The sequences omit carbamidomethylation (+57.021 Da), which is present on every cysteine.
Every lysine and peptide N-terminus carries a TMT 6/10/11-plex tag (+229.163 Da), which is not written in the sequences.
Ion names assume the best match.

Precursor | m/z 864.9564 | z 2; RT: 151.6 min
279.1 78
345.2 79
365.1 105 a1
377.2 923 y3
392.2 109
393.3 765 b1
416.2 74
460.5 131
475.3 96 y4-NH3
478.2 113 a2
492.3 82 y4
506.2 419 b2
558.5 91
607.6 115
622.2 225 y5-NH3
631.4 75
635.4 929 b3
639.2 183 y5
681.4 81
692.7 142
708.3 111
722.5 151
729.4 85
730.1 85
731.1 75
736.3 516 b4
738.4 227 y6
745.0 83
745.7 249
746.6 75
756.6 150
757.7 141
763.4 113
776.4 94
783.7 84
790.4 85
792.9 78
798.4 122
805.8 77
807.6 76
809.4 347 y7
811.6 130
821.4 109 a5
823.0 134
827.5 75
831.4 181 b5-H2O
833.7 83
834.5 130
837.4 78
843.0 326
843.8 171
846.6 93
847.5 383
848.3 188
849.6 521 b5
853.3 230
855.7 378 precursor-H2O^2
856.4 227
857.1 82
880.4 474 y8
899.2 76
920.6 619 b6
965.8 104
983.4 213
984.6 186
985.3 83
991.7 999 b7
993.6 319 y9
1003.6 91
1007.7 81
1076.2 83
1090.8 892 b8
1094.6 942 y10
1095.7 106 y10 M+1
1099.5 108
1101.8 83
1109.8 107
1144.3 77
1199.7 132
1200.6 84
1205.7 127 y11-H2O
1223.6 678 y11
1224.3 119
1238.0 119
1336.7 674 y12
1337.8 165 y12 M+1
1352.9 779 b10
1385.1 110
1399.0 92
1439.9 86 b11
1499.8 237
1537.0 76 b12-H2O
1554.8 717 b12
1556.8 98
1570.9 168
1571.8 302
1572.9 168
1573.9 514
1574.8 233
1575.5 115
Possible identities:
- YLETLAAVFDSDR, 99%
Modified residues: only the fixed ones
Theoretical neutral mass: 1727.8933 Da
Matched intensity: 60%
Bonds covered: 12 of 12
Protein's organism: Paratrimastix pyriformis
Termini: one end was not made by the enzyme
Order not fixed by the main ion series: none

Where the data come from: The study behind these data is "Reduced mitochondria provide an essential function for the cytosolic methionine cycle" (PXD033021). The sample was sourced from Paratrimastix pyriformis. Recorded for this sample: material: cells; tmt channels: differential centrifugation subcellular fractions (LOPIT). Protease used: trypsin. Recorded with CID fragmentation (instrument: Orbitrap Fusion). Fragment tolerance: 0.5 m/z.